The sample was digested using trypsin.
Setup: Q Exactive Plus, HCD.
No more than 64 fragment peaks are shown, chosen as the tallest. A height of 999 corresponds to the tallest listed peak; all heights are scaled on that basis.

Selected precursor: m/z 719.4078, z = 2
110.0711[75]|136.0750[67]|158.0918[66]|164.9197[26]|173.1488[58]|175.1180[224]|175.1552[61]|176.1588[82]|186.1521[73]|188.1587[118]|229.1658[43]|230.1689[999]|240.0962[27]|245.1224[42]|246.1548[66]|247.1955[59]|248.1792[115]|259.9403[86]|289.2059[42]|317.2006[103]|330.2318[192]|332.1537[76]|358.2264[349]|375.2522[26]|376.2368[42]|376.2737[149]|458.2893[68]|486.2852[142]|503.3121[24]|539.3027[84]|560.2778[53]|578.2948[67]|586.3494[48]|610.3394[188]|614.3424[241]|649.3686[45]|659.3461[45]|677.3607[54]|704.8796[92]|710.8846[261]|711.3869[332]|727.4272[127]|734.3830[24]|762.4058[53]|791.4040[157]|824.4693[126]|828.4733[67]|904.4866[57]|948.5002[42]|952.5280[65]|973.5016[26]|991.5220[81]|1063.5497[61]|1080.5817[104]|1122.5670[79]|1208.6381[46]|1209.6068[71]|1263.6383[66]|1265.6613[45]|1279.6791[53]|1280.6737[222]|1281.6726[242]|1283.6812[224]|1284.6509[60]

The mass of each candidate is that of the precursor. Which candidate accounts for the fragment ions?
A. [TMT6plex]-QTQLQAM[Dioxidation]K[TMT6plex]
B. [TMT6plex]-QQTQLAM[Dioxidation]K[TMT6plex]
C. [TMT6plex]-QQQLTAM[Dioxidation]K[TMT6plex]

The answer is C. The matched b and y ions number 6 for A, 8 for B and 12 for C.

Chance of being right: 90%
Explained peaks:
230.1689 whole tag
330.2318 a1
358.2264 b1
376.2737 y1
458.2893 a2
486.2852 b2
539.3027 y2
586.3494 a3
610.3394 y3
614.3424 b3
711.3869 y4
727.4272 b4
824.4693 y5
828.4733 b5
952.5280 y6
1063.5497 y7-17
1080.5817 y7